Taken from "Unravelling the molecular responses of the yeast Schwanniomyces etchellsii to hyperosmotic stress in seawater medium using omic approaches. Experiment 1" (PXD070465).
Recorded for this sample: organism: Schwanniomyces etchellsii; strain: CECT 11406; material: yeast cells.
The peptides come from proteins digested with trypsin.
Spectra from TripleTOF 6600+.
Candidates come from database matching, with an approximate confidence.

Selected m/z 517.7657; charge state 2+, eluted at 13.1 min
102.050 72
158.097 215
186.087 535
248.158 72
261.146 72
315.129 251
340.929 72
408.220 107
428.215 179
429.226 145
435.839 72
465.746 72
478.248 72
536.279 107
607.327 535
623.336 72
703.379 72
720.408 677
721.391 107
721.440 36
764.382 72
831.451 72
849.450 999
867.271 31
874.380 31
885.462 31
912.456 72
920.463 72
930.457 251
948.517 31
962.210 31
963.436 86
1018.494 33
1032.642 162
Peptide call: NAEIAQFGGK
Match probability: 99%
Elemental formula: C45H71N13O15 | Calculated mass: 1033.5193 Da | Precursor error: -2.3 ppm | Bond coverage: 5 of 9 | Observed mass: 1033.517 Da | Residues the ladder does not order: N1-A2, F7-K10
Assignments: 408.220 = y4, 536.279 = y5, 607.327 = y6, 720.408 = y7, 849.450 = y8, 186.087 = b2, 315.129 = b3, 428.215 = b4, 703.379 = y7-NH3, 831.451 = y8-H2O